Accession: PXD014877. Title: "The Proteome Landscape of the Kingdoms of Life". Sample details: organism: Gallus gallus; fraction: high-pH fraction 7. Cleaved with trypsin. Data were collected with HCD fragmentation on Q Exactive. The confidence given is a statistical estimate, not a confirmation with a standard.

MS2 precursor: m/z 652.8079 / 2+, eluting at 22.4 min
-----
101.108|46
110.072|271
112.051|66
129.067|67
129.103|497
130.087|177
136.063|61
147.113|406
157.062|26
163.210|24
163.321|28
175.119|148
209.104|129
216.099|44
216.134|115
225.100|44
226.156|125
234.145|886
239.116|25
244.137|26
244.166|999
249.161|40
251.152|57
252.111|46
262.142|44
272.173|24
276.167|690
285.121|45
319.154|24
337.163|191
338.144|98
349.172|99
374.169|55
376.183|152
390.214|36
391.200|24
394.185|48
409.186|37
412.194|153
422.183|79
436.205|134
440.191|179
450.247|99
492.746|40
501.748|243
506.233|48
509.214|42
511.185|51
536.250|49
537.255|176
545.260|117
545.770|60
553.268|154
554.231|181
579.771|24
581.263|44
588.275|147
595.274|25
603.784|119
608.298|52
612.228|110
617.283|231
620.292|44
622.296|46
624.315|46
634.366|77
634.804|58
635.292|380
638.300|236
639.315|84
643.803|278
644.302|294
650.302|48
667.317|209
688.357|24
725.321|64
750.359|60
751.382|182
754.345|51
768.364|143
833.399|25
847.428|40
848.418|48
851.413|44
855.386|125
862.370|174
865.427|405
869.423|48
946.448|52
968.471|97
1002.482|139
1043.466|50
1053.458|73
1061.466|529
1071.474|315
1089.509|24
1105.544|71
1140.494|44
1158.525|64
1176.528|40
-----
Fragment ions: 147.11 [y(1) +K]; 234.15 [y(2) +S]; 349.17 [y(3) +D]; 436.21 [y(4) +S]; 537.26 [y(5) +T]; 638.30 [y(6) +T]; 751.38 [y(7) +L]; 865.43 [y(8) +N]; 1002.48 [y(9) +H]; 501.75 [y(9)²⁺]; 1089.51 [y(10) +S]; 545.26 [y(10)²⁺]; 1176.53 [y(11) +S]; 617.28 [y(12)²⁺ +G]; 129.07 [b(2) +AG]; 216.10 [b(3) +S]; 440.19 [b(5) +SH]; 554.23 [b(6) +N]; 667.32 [b(7) +L]; 768.36 [b(8) +T]; 869.42 [b(9) +T]; 1071.47 [b(11) +SD]; 1158.53 [b(12) +S]; 129.10 [y(1)-H2O]; 130.09 [y(1)-NH3]; 216.13 [y(2)-H2O]; 620.29 [y(6)-H2O]; 847.43 [y(8)-H2O]; 492.75 [y(9)-H2O²⁺]; 536.25 [y(10)-H2O²⁺]; 579.77 [y(11)-H2O²⁺]; 285.12 [b(4)-H2O]; 422.18 [b(5)-H2O]; 650.30 [b(7)-NH3]; 750.36 [b(8)-H2O]; 851.41 [b(9)-H2O]; 1053.46 [b(11)-H2O]; 1140.49 [b(12)-H2O]; 412.19 [a(5)]; 643.80 [parent-H2O²⁺]; 644.30 [parent-NH3²⁺]; 225.10 [internal SH]; 252.11 [internal HN]; 101.11 [imm. K]; 110.07 [imm. H]
Proposed sequence: AGSSHNLTTSDSK
Probability: 0.99
Modified residues: none
Formula: C51H85N17O23
Calculated mass: 1303.6004 Da
Error: +0.6 ppm
Share of listed intensity explained: 54%
Backbone bonds with an ion: 12 of 12
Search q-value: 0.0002
From protein: Ral GTPase activating protein catalytic subunit alpha 2 (RALGAPA2, A0A8V0YYS5)
Residues: 832-844